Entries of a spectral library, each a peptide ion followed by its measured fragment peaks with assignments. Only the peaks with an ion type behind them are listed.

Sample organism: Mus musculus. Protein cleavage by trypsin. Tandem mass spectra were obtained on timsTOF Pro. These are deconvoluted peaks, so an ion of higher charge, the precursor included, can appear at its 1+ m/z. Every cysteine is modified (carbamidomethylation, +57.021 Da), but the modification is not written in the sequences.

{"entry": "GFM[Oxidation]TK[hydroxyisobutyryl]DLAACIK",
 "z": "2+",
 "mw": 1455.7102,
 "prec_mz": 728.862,
 "Mz": [260.196, 352.131, 420.227, 435.164, 491.266, 562.299, 603.311, 649.300, 667.311, 675.386, 691.339, 764.329, 782.339, 790.413, 895.416, 948.446, 966.459, 1004.540, 1019.496, 1037.491, 1087.592, 1105.593, 1197.522, 1234.609, 1252.632, 1456.716],
 "rel_int": [155, 408, 825, 111, 1304, 1412, 129, 586, 546, 644, 146, 105, 243, 2190, 451, 347, 481, 1194, 178, 326, 298, 1295, 218, 887, 1533, 9999],
 "ion": ["y2", "b3", "y3", "b4-H2O", "y4", "y5", "b5-CH4SO", "b5-H2O", "b5", "y6", "y11-H2O++", "b6-H2O", "b6", "y7", "b7", "b8-H2O", "b8", "y8", "b9-H2O", "b9", "y9-H2O", "y9", "b10", "y10-H2O", "y10", "precursor"]}
Posterior probability: 90%

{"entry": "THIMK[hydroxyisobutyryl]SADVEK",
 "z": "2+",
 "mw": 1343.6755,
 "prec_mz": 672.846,
 "Mz": [352.196, 490.246, 648.316, 663.845, 855.438, 862.453, 970.462, 993.486, 1106.576, 1344.683],
 "rel_int": [159, 130, 106, 144, 119, 225, 174, 358, 571, 9999],
 "ion": ["b3", "y4", "y6", "precursor-H2O++", "b7", "y7", "b8", "y8", "y9", "precursor"]}
Posterior probability: 90%

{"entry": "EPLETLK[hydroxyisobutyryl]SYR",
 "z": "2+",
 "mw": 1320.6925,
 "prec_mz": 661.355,
 "Mz": [338.182, 344.181, 425.214, 451.220, 469.232, 552.267, 570.278, 621.332, 665.351, 683.367, 752.429, 835.462, 853.478, 879.484, 964.508, 982.523, 1077.591, 1095.608, 1192.660, 1321.701],
 "rel_int": [386, 151, 2125, 755, 164, 1308, 114, 310, 636, 142, 2517, 255, 4484, 818, 707, 2328, 348, 1282, 818, 9999],
 "ion": ["y2", "int(LET)", "y3", "b4-H2O", "b4", "b5-H2O", "b5", "y4-H2O", "b6-H2O", "b6", "y5", "y6-H2O", "y6", "b7-H2O", "y7-H2O", "y7", "y8-H2O", "y8", "y9", "precursor"]}
Posterior probability: 90%

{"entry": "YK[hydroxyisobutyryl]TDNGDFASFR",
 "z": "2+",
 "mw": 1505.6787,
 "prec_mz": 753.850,
 "Mz": [409.223, 480.255, 627.326, 672.308, 799.374, 913.426, 1028.437, 1129.495, 1506.691],
 "rel_int": [227, 227, 138, 134, 324, 110, 327, 1947, 9999],
 "ion": ["y3", "y4", "y5", "y11++", "y7", "y8", "y9", "y10", "precursor"]}
Posterior probability: 90%